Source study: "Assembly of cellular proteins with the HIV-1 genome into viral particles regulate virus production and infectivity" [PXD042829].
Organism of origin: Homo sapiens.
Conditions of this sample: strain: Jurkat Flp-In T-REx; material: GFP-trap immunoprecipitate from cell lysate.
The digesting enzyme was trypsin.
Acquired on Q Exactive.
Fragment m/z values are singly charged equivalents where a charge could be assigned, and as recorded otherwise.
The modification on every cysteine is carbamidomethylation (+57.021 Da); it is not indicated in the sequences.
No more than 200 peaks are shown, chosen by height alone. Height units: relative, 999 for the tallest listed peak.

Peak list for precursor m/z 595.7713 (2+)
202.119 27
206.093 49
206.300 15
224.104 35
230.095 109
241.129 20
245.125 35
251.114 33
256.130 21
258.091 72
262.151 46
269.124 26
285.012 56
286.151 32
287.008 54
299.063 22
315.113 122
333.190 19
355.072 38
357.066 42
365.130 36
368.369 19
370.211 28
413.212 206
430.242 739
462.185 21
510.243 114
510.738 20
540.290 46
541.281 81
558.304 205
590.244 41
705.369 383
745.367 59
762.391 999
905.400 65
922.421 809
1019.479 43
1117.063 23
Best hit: GGGPCGFQPASR
Confidence in the match: firm
Alternative assignments: none in contention
Molecular formula: C49H75N17O16S
Monoisotopic mass: 1189.5298 Da
Error: -1.5 ppm
Share of listed intensity explained: 90%
Backbone bonds with an ion: 8 of 11
Source protein: Transcriptional regulator protein Pur-beta (PURB, Q96QR8)
Specificity: one end was not made by the enzyme
Stretches of unproven order: S11-R12
Interpreted peaks: 230.095 = int. PC-CO, 241.129 = a4, 245.125 = y2-NH3, 251.114 = b4-H2O, 256.130 = int. PAS, 258.091 = int. PC, 262.151 = y2, 269.124 = b4, 315.113 = int. GPC, 333.190 = y3, 365.130 = int. CGF, 413.212 = y4-NH3, 430.242 = y4, 462.185 = int. PCGF, 510.243 = y9++, 540.290 = y5-H2O, 541.281 = y5-NH3, 558.304 = y5, 590.244 = int. PCGFQ, 705.369 = y6, 745.367 = y7-NH3, 762.391 = y7, 905.400 = y8-NH3, 922.421 = y8, 1019.479 = y9